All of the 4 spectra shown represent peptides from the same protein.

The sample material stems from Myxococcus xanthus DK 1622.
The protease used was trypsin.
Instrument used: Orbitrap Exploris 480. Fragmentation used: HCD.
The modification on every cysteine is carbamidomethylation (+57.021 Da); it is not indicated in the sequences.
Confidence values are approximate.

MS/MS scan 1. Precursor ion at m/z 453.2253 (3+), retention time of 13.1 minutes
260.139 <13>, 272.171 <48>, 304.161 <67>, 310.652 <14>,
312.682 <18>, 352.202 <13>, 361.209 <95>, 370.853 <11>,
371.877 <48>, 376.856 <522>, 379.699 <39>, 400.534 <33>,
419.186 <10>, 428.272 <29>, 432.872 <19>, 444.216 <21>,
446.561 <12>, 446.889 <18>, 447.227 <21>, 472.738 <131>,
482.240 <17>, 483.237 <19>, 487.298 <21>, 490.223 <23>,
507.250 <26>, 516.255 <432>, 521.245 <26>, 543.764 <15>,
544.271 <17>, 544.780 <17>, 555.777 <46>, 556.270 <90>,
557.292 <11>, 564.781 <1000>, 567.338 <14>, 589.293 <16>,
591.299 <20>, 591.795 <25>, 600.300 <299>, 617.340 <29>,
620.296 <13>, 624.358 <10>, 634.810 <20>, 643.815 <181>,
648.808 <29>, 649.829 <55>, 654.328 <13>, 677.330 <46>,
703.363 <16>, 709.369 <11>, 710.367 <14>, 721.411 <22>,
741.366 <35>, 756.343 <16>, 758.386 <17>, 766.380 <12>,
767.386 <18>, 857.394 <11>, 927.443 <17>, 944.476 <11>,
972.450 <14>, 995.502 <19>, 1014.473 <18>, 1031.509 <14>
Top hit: ASAPSWSNERPR
Posterior probability: 0.99
Fragment annotation:
| m/z | ion |
|---|---|
| 564.781 | y(9)++ |
| 376.856 | y(9)+++ |
| 516.255 | y(8)++ |
| 600.300 | y(10)++ |
| 643.815 | y(11)++ |
| 472.738 | y(7)++ |
| 556.270 | y(9)-NH3++ |
| 272.171 | y(2) |
| 555.777 | y(9)-H2O++ |
| 379.699 | y(6)++ |
| 741.366 | y(6)-NH3 |
| 400.534 | y(10)+++ |
| 428.272 | y(3) |
| 507.250 | y(8)-H2O++ |
| 591.299 | y(10)-H2O++ |
| 634.810 | y(11)-H2O++ |
| 1014.473 | y(8)-NH3 |
| 758.386 | y(6) |
| 927.443 | y(7)-NH3 |
| 1031.509 | y(8) |
| 654.328 | y(5)-NH3 |
| 944.476 | y(7) |

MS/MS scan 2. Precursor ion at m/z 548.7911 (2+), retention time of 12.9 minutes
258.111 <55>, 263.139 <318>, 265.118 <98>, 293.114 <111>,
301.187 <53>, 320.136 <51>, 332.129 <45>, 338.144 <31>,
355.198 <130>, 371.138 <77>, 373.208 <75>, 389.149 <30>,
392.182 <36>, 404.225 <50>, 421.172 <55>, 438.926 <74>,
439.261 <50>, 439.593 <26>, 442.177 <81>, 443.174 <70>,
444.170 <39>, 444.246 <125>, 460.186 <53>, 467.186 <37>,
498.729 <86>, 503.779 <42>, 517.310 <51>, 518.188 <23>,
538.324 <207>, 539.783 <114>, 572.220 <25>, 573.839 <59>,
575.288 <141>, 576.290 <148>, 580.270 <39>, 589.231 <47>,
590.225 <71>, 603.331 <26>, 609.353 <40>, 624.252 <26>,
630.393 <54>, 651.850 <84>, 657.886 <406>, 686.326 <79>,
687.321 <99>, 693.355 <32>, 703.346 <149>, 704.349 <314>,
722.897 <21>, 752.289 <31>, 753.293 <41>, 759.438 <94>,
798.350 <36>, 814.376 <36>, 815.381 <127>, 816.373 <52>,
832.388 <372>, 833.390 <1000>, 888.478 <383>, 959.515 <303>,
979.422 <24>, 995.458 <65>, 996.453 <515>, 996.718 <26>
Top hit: HAEELITAGR
Posterior probability: 0.99
Fragment annotation:
| m/z | ion |
|---|---|
| 888.478 | y(8) |
| 959.515 | y(9) |
| 539.783 | prec-H2O++ |
| 759.438 | y(7) |
| 630.393 | y(6) |
| 517.310 | y(5) |
| 320.136 | b(3)-H2O |
| 404.225 | y(4) |
| 580.270 | b(5) |
| 467.186 | b(4) |
| 693.355 | b(6) |
| 338.144 | b(3) |
Probably co-isolated: VYEQMAEPK, charge 2, m/z 547.76; its peaks: b(2) 263.139, y(3) 373.208, b(3) 392.182, y(4) 444.246, y(5) 575.288, y(6) 703.346, y(7) 832.388

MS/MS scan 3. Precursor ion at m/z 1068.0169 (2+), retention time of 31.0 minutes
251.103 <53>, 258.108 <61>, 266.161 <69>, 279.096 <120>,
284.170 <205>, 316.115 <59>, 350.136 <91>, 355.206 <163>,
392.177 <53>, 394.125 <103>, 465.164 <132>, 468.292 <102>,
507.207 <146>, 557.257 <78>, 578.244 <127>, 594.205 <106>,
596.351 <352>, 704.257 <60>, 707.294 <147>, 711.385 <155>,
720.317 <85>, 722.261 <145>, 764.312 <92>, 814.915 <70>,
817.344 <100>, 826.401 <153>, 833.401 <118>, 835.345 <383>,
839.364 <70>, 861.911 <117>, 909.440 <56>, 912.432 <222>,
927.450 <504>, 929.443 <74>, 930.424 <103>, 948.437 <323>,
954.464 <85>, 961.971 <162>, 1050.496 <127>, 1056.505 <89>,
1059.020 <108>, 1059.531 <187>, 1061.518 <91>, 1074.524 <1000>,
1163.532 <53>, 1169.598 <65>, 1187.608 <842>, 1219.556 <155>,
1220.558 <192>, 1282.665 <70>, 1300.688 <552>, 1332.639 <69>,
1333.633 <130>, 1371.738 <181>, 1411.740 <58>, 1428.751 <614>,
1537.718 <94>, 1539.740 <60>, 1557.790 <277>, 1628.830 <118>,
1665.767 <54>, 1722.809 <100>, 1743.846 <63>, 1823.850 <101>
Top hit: LDYDAEGALLFTDDGALAHK
Posterior probability: 0.99
Fragment annotation:
| m/z | ion |
|---|---|
| 1074.524 | y(10) |
| 1187.608 | y(11) |
| 1428.751 | y(14) |
| 1300.688 | y(12) |
| 927.450 | y(9) |
| 835.345 | b(8) |
| 596.351 | y(6) |
| 948.437 | b(9) |
| 1557.790 | y(15) |
| 284.170 | y(2) |
| 1059.531 | prec-H2O++ M+1 |
| 1371.738 | y(13) |
| 355.206 | y(3) |
| 711.385 | y(7) |
| 826.401 | y(8) |
| 707.294 | b(6) |
| 507.207 | b(4) |
| 465.164 | DYDA internal |
| 578.244 | b(5) |
| 279.096 | DY internal |
| 1628.830 | y(16) |
| 1059.020 | prec-H2O++ |
| 930.424 | b(9)-H2O |
| 394.125 | DYD internal |
| 468.292 | y(4) |
| 817.344 | b(8)-H2O |
| 764.312 | b(7) |
| 350.136 | YDA internal |
| 1061.518 | b(10) |
| 1056.505 | y(10)-H2O |
| 814.915 | y(16)++ |
| 1282.665 | y(12)-H2O |
| 266.161 | y(2)-H2O |
| 1169.598 | y(11)-H2O |
| 1743.846 | y(17) |
| 258.108 | AEG internal |
| 316.115 | DAE internal |
| 1411.740 | y(14)-NH3 |
| 909.440 | y(9)-H2O |
| 392.177 | b(3) |
| 251.103 | DY-CO internal |

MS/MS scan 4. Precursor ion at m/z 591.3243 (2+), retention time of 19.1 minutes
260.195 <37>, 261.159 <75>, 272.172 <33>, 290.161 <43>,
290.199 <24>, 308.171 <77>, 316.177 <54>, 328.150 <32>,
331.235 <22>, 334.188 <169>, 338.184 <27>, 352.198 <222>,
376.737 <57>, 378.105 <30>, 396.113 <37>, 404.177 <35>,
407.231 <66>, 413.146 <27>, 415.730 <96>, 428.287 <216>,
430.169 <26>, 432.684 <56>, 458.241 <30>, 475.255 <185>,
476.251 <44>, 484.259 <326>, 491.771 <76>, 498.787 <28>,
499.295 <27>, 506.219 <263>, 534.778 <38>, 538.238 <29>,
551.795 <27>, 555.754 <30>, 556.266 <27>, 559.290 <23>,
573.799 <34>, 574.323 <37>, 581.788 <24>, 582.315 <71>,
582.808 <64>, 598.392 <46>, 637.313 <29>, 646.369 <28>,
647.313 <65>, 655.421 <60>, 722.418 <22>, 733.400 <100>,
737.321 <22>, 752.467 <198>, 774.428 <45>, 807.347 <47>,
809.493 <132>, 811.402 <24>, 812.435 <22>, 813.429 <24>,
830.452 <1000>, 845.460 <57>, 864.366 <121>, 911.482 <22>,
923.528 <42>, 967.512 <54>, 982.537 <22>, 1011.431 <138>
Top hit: LTHPSFQVPR
Posterior probability: 0.99
Fragment annotation:
| m/z | ion |
|---|---|
| 830.452 | y(7) |
| 484.259 | y(8)++ |
| 352.198 | b(3) |
| 475.255 | y(8)-H2O++ |
| 334.188 | b(3)-H2O |
| 733.400 | y(6) |
| 415.730 | y(7)++ |
| 582.315 | prec-H2O++ |
| 582.808 | prec-NH3++ |
| 967.512 | y(8) |
| 534.778 | y(9)++ |
| 272.172 | y(2) |
| 646.369 | y(5) |
| 499.295 | y(4) |
| 813.429 | y(7)-NH3 |
| 559.290 | PSFQV internal |
| 812.435 | y(7)-H2O |

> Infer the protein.
Pseudouridine synthase (rluB, Q1D5Q2).

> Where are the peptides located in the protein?
HAEELITAGR (20-29), LDYDAEGALLFTDDGALAHK (105-124), LTHPSFQVPR (125-134), ASAPSWSNERPR (719-730).

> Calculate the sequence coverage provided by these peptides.
The protein has 745 residues and they cover 52 of them (7%).